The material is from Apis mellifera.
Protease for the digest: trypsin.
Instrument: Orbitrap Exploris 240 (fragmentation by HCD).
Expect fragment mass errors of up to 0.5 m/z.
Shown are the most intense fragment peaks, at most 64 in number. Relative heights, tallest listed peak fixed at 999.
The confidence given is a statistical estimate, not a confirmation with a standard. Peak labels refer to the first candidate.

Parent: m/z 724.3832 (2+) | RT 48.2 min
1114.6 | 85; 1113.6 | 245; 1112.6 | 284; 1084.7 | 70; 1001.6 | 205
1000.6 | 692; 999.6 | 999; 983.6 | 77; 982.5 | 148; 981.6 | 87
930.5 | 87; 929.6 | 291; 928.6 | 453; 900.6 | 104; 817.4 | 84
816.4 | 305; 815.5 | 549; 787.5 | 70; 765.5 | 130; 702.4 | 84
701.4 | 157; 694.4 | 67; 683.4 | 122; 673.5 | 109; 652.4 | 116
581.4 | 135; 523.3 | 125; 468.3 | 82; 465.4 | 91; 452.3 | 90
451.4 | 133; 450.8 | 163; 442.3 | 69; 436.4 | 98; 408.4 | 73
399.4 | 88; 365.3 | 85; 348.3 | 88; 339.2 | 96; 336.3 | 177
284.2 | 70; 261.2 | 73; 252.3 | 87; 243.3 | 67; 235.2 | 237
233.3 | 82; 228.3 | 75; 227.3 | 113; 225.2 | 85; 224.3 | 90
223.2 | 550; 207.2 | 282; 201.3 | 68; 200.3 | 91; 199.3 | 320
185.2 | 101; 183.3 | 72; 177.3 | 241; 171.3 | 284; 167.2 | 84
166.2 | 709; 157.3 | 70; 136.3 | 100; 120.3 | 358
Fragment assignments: immonium F at 120.3 | y1 at 166.2 | a2 at 207.2 | y2 at 223.2 | b2 at 235.2 | y3 at 336.3 | b3 at 348.3 | b7++ at 408.4 | a6 at 673.5 | b6-H2O at 683.4 | b6 at 701.4 | b6 iso1 at 702.4 | a7 at 787.5 | b7 at 815.5 | b7 iso1 at 816.4 | a8 at 900.6 | b8 at 928.6 | b8 iso1 at 929.6 | b9-H2O at 981.6 | b9-NH3 at 982.5 | b9-NH3 iso1 at 983.6 | b9 at 999.6 | b9 iso1 at 1000.6 | a10 at 1084.7 | b10 at 1112.6 | b10 iso1 at 1113.6
Peptide matches:
1. SFIESHNIAIIGF (confidence 99%)
Theoretical neutral mass: 1446.7507 Da
Precursor error: +0.8 ppm
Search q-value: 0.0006
Protein: Protein disulfide-isomerase (LOC551435, A0A7M7SQD3)
Location: 146-158
Precursor neutral mass: 1446.752 Da
Order taken from the database: S1-F2, E4-H6